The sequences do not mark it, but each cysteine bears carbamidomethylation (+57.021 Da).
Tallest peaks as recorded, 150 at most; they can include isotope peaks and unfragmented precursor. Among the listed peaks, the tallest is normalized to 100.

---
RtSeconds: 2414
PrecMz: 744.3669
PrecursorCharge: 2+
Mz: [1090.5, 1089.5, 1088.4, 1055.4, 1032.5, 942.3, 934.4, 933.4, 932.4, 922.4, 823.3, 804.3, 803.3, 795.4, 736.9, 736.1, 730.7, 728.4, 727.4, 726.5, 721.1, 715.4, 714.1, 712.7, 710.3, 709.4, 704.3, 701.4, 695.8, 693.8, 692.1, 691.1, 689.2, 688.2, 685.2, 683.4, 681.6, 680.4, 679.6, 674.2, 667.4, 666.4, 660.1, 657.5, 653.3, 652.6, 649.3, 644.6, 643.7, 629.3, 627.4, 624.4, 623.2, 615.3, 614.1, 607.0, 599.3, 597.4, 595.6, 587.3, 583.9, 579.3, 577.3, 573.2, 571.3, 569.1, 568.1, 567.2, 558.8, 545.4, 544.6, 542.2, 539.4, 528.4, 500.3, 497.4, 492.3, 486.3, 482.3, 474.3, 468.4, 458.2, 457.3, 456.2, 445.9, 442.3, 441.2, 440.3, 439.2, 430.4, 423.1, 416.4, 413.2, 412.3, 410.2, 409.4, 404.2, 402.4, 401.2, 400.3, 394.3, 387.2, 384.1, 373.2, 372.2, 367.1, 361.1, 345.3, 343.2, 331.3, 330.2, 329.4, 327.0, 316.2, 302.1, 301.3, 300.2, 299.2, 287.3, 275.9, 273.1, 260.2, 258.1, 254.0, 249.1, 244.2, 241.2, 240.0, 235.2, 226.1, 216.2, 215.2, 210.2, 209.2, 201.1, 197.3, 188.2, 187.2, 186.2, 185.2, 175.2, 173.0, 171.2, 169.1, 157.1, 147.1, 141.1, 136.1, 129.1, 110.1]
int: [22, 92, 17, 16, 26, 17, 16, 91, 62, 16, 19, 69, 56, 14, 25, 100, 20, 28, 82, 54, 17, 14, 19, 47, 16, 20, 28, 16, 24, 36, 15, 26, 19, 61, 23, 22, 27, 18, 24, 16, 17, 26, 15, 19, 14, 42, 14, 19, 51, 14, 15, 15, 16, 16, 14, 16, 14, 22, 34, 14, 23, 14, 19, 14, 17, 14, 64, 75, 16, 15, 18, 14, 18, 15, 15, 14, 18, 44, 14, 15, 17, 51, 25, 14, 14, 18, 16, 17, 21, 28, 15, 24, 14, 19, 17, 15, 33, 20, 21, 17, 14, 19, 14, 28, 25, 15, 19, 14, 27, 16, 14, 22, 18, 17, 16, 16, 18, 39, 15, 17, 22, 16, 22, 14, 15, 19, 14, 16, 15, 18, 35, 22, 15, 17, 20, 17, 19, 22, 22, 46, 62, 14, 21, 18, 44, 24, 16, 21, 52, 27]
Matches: {"LANTGVEHVYGGDR": 0.99}
Modified residues: none; Mass error: +1.9 ppm; Bonds covered: 9 of 13; Neutral mass: 1486.719 Da; Order not fixed by the main ion series: L1-A2, T4-G5, G11-D13
Matched peaks:
y1 175.2
y4 404.2
y5 567.2
y6 666.4
y7 803.3
y8 932.4
y11++ 595.6
y12++ 652.6
b2 185.2
b3 299.2
b5 457.3
b7 685.2
y2-NH3 273.1
y4-NH3 387.2
y6-NH3 649.3
b5-H2O 439.2
a2 157.1
a4 372.2
imm. H 110.1
imm. Y 136.1

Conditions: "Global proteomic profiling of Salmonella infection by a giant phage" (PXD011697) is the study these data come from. Species: Salmonella phage SPN3US. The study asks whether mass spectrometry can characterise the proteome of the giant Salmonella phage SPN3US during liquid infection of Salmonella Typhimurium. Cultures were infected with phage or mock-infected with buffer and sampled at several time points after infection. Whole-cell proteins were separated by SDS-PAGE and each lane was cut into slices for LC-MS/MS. The peptides result from digestion with trypsin. The instrument in this experiment was Orbitrap Fusion Lumos. Fragment masses are of low resolution, good to about 0.5 m/z.